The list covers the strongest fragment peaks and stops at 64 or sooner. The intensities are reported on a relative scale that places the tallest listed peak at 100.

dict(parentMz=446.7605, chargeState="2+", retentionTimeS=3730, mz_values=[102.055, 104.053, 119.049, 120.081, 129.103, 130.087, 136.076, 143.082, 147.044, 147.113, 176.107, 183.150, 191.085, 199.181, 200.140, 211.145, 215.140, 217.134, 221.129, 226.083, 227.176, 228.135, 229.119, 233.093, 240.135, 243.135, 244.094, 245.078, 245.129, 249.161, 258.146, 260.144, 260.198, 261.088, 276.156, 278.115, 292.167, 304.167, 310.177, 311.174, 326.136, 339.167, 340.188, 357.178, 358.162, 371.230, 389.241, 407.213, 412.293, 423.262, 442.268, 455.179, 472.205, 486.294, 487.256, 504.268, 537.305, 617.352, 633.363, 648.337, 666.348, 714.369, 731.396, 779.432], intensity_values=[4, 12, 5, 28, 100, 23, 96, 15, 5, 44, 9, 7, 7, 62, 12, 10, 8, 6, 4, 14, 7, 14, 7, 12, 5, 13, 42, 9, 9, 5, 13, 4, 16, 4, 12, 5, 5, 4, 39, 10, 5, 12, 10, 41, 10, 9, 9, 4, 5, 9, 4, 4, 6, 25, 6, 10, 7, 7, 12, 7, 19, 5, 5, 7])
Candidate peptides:
#1 LIENLYK, probability 0.99
Modifications: none
Precursor mass error: -0.1 ppm
Intensity explained: 51%
Backbone bonds with an ion: 6 of 6
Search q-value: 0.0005
Protein match: Glucosamine-6-phosphate deaminase (nagB, Q8REG1)
Protein positions: 267-273
Protein's organism: Fusobacterium nucleatum
Measured neutral mass: 891.506 Da
Order not shown by the fragments: none
Assignments: 102.055 [immonium E], 129.103 [y1-H2O], 130.087 [y1-NH3], 136.076 [immonium Y], 147.113 [y1], 199.181 [a2], 227.176 [b2], 292.167 [y2-H2O], 310.177 [y2], 339.167 [int. IEN-H2O], 357.178 [int. IEN], 423.262 [y3], 537.305 [y4], 648.337 [y5-H2O], 666.348 [y5], 779.432 [y6]
Probable second peptide in the scan: MKFPLEK (2+, m/z 446.75): 260.144 [b2], 276.156 [y2], 389.241 [y3], 407.213 [b3], 486.294 [y4], 504.268 [b4], 617.352 [b5], 633.363 [y5]

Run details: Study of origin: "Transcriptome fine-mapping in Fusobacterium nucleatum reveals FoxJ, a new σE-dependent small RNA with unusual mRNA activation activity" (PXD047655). Sample origin: Fusobacterium nucleatum subsp. nucleatum ATCC 23726. Sample details: strain: ATCC 23726; material: cells; genome: NZ_CP028109.1. Peptides were generated by digestion with trypsin. Spectra were recorded on Orbitrap Fusion using HCD fragmentation.